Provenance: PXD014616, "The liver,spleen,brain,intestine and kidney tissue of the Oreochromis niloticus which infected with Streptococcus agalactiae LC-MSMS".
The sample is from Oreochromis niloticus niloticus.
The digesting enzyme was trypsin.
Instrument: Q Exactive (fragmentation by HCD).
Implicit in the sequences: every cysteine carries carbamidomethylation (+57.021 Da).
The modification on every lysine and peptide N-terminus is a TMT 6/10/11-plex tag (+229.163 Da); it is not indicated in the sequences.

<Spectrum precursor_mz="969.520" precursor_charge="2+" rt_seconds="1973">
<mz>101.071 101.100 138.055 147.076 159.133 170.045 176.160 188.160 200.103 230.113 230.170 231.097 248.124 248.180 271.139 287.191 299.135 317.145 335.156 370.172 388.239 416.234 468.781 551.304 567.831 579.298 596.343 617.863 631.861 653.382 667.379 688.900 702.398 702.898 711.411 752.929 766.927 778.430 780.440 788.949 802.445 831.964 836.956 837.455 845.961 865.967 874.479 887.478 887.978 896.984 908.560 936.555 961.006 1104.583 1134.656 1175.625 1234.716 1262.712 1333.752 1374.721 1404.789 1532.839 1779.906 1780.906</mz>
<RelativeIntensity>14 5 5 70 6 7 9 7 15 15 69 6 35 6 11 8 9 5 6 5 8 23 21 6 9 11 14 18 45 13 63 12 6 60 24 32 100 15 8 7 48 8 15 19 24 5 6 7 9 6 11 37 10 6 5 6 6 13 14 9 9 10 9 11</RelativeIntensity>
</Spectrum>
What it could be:
- GEYKPTGAAAQASTQ: 99%
Molecular formula: C78[13C]8H138N20[15N]2O28 | Calculated mass: 1937.0260 Da | Explained intensity: 74% | Cleavages seen: 13 of 14 | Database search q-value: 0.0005 | From protein: Fructose-bisphosphate aldolase (ALDOB, A0A669CWB8) | Taxon: Oreochromis niloticus | Stretches of unproven order: P5-T6
Explained peaks: imm(Q) = 101.07, y1 = 147.08, AQ internal = 200.10, y2-18 = 230.11, whole tag = 230.17, y2-17 = 231.10, y2 = 248.12, AAQ internal = 271.14, b1 = 287.19, y3-18 = 317.15, y3 = 335.16, a2 = 388.24, b2 = 416.23, a3 = 551.30, b3 = 579.30, b7^2 = 596.34, b8^2 = 631.86, b9^2 = 667.38, b10^2 = 702.90, b11^2 = 766.93, b12^2 = 802.45, b13-18^2 = 836.96, b13-17^2 = 837.46, b13^2 = 845.96, b14-18^2 = 887.48, b14-17^2 = 887.98, a4 = 908.56, b4 = 936.56, precursor-17^2 = 961.01, b6 = 1134.66, a8 = 1234.72, b8 = 1262.71, b9 = 1333.75, b10 = 1404.79, b11 = 1532.84